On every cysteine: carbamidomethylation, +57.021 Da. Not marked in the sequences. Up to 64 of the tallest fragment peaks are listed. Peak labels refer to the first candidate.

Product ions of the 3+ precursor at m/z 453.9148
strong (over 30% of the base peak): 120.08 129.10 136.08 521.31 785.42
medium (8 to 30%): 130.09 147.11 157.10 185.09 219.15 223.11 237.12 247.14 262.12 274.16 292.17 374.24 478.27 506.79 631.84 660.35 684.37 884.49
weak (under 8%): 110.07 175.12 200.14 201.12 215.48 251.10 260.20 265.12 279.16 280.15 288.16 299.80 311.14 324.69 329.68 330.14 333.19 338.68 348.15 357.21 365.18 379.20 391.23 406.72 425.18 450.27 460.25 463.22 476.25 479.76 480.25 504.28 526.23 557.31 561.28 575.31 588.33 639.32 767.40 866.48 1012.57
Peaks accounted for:
  147.11 y1 +K
  260.20 y2 +I
  374.24 y3 +N
  521.31 y4 +F
  684.37 y5 +Y
  785.42 y6 +T
  884.49 y7 +V
  1012.57 y8 +K
  506.79 y8^2
  588.33 y9^2 +Y
  631.84 y10^2 +S
  185.09 b2 +PS
  348.15 b3 +Y
  476.25 b4 +K
  575.31 b5 +V
  288.16 b5^2
  338.68 b6^2 +T
  129.10 y1-18
  130.09 y1-17
  357.21 y3-17
  504.28 y4-17
  767.40 y6-18
  866.48 y7-18
  330.14 b3-18
  557.31 b5-18
  279.16 b5-18^2
  329.68 b6-18^2
  157.10 a2
  201.12 VT internal
  223.11 SY-28 internal
  237.12 TY-28 internal
  251.10 SY internal
  262.12 FN internal
  265.12 TY internal
  292.17 YK internal
  311.14 YF internal
  379.20 SYK internal
  391.23 YKV internal
  425.18 YFN internal
  478.27 SYKV internal
  526.23 TYFN internal
  120.08 imm F
  136.08 imm Y
ID: PSYKVTYFNIK
Confidence: almost certain, 99%
Mods: none
Molecular formula: C66H98N14O17
Calculated monoisotopic mass: 1358.7234 Da
Intensity explained: 84%
Cleavages seen: 10 of 10
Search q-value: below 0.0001
Neutral mass: 1358.723 Da
Order not fixed by the main ion series: none

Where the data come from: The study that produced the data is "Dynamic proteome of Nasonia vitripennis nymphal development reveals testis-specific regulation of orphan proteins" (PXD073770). Biological source: Nasonia vitripennis. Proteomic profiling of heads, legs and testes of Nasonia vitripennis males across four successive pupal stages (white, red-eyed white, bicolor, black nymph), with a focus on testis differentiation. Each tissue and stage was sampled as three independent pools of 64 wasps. The protein sample was treated with trypsin for digestion. Mass spectrometer used: Q Exactive HF.